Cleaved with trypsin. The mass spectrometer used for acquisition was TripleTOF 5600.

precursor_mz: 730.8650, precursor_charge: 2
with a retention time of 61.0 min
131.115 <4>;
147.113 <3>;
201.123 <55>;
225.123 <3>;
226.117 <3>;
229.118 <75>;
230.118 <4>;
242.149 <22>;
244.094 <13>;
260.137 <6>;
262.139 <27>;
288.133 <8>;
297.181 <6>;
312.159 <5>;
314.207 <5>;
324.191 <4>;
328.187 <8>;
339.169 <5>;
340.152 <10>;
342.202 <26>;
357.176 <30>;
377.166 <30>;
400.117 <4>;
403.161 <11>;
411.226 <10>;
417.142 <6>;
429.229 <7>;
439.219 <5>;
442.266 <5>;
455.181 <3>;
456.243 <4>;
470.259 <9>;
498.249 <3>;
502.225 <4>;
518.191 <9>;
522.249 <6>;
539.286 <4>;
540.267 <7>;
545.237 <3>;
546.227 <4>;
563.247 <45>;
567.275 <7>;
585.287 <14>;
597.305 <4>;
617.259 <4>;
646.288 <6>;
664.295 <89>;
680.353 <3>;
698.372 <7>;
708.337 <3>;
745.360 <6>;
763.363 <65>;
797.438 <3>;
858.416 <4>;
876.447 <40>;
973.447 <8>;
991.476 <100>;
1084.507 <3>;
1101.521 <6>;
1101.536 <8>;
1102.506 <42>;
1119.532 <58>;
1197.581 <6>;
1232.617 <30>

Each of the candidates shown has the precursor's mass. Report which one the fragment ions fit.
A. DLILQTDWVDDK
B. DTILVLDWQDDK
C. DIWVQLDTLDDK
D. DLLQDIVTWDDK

D, which is DLLQDIVTWDDK.

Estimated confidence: very strong, 99%
Labelled peaks:
  147.113 y1+
  201.123 a2+
  229.118 b2+
  242.149 internal-LQ
  244.094 internal-QD
  260.137 internal-TW-CO
  262.139 y2+
  288.133 internal-TW
  314.207 a3+
  324.191 b3-H2O+
  328.187 internal-DIV
  342.202 b3+
  357.176 internal-LQD
  377.166 y3+
  403.161 internal-TWD
  417.142 internal-WDD
  442.266 a4+
  456.243 internal-QDIV
  470.259 b4+
  518.191 internal-TWDD
  545.237 y4-H2O+
  563.247 y4+
  567.275 b5-H2O+
  585.287 b5+
  646.288 y5-H2O+
  664.295 y5+
  698.372 b6+
  745.360 y6-H2O+
  763.363 y6+
  797.438 b7+
  876.447 y7+
  991.476 y8+
  1101.521 y9-H2O+
  1102.506 y9-NH3+
  1119.532 y9+
  1232.617 y10+